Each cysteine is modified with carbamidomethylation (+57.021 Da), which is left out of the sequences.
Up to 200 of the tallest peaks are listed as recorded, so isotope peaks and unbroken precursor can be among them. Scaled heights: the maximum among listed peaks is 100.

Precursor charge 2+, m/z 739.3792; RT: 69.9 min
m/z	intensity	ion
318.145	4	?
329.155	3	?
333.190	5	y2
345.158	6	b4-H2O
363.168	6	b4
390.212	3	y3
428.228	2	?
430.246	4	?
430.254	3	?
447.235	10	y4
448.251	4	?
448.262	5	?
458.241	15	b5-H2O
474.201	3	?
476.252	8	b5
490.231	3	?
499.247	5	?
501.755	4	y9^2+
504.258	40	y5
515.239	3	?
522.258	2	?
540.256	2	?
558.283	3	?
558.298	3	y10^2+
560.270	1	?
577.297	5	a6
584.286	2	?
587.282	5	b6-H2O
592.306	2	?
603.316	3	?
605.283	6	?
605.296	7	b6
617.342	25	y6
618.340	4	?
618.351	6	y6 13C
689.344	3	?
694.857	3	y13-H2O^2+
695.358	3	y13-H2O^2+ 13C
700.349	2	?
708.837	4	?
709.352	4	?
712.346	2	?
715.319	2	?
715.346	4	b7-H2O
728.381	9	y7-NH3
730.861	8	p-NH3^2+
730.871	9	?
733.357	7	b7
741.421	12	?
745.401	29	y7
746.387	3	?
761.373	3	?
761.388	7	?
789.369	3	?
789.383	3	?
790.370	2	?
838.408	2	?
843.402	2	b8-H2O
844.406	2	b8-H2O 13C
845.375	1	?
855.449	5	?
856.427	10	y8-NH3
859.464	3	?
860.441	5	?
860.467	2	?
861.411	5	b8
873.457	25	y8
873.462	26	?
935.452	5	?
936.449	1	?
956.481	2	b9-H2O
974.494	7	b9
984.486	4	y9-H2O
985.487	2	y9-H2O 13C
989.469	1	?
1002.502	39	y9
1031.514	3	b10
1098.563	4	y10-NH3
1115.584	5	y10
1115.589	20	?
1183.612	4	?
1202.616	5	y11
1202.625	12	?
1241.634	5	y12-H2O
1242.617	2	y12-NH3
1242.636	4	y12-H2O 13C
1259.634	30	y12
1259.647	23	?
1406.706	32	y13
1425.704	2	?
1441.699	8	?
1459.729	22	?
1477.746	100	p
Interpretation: AFGSLEQQLGGGWK (prob. 99%)
Modifications: none; Formula: C67H100N18O20; Calculated mass: 1476.7361 Da; Mass error: +5.2 ppm; Intensity explained: 65%; Neutral mass: 1476.744 Da

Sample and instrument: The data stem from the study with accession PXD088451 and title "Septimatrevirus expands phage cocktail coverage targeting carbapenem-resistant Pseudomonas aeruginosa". The digesting enzyme was trypsin. The mass spectrometer used for acquisition was timsTOF HT.